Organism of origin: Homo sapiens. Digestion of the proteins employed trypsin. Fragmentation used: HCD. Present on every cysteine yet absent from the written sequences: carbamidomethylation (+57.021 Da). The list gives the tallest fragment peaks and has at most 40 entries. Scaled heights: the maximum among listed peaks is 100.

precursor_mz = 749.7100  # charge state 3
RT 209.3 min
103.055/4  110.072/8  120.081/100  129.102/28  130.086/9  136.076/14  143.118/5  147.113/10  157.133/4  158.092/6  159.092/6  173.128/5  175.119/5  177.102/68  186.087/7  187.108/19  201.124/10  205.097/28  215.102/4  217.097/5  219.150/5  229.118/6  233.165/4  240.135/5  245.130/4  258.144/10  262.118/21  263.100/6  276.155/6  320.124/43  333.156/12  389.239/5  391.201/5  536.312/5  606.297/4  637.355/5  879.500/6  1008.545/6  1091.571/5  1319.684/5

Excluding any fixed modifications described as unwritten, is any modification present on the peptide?
Yes, specifically oxidation on M11.

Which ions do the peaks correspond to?
y1 +K 147.113, y2 +E 276.155, y3 +L 389.239, y4 +F 536.312, y5 +T 637.355, y7 +NK 879.500, y8 +E 1008.545, b2 +GF 205.097, b3 +D 320.124, y1-H2O 129.102, y1-NH3 130.086, y2-H2O 258.144, y9-CH4SO 1091.571, y11-CH4SO 1319.684, a2 177.102, internal NA-CO 158.092, internal NA 186.087, internal DV-CO 187.108, internal LD-CO 201.124, internal DV 215.102, internal LD 229.118, internal FN 262.118, internal FD 263.100, internal FNA 333.156, immonium F 120.081

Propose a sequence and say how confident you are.
GFDVFNALDLM[Oxidation]ENKTFLEK
Posterior probability: 90%
Other candidates: nothing close

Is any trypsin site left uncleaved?
1, on the C-terminal side of K14.

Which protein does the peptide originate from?
Glycylpeptide N-tetradecanoyltransferase 1 (NMT1, P30419), residues 446 to 464; it is shared, with other genes numbering 1.

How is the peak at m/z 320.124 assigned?
The ion observed at m/z 320.124 is b3. It represents the first 3 residues (GFD), charge 1+.